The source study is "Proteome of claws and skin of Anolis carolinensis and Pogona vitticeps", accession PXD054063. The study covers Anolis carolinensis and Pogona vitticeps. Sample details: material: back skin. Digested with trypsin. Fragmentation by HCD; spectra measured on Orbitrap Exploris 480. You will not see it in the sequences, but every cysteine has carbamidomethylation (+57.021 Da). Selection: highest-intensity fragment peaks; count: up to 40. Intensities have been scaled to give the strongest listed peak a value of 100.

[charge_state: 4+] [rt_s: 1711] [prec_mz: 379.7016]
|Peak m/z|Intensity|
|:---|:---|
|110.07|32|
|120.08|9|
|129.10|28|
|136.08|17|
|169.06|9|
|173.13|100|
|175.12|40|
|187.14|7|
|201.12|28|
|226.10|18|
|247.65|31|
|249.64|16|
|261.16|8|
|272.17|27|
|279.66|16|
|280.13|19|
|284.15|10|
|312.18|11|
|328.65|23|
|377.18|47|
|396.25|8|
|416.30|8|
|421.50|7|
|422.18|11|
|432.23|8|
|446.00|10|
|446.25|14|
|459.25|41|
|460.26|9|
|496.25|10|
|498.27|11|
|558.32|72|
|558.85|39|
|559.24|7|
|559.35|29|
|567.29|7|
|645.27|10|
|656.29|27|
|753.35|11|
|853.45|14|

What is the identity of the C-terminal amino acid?
Arginine (R)

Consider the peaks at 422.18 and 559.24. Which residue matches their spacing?
The match is histidine (H): gap 137.06, residue mass 137.06.

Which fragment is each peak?
H immonium (110.07), Y immonium (136.08), a2 (173.13), y1 (175.12), b2 (201.12), y4 2+ (280.13), y5 2+ (328.65), y6 2+ (377.18), y3 (422.18), y4 (559.24), y5 (656.29), y6 (753.35)

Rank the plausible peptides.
{"SIKGYTLPPHCSR": "almost certain, 99%"}

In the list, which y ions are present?
y1, y3, y4, y5 and y6.

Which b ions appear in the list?
b2.

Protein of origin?
Creatine kinase M-type (H9GA84, Anolis carolinensis), residues 67 to 79; it is shared, with other genes numbering 1.

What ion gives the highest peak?
At m/z 173.13 the ion is a2, which denotes the first 2 residues (SI), charge 1+, minus CO.